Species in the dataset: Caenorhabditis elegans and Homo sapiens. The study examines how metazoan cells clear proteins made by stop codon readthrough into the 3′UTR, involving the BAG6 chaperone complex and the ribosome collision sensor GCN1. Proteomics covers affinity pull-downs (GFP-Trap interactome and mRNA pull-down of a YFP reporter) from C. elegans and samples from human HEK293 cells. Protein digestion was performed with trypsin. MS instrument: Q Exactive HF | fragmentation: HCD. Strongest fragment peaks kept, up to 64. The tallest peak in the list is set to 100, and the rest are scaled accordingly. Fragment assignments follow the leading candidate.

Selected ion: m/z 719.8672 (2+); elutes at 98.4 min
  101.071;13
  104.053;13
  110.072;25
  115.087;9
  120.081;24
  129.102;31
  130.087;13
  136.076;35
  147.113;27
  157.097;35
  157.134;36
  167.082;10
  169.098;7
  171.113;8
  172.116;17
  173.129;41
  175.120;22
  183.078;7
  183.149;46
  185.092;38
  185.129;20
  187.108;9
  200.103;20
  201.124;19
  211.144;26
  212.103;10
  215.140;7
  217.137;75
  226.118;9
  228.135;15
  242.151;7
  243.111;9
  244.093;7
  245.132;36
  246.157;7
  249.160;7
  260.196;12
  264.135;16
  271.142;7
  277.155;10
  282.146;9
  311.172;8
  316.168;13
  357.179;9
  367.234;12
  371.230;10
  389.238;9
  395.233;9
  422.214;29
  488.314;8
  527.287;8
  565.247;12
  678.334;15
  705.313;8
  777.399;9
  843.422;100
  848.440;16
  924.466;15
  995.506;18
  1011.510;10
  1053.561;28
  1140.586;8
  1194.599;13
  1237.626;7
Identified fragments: 147.113 y1; 260.196 y2; 389.238 y3; 488.314 y4; 924.466 y8; 995.506 y9; 1194.599 y11; 245.132 b2; 316.168 b3; 129.102 y1-H2O; 130.087 y1-NH3; 371.230 y3-H2O; 217.137 a2; 271.142 int AQA; 101.071 imm Q; 104.053 imm M; 136.076 imm Y
Possible peptides: {"MLAQASDAYVELK": "confident, 99%"}
Modifications: none
Chemical formula: C63H103N15O21S
Cleavages seen: 8 of 12
Source protein: Apoptosis-linked gene 2-interacting protein X 1 (alx-1, P34552)
Protein positions: 661-673
Organism: Caenorhabditis elegans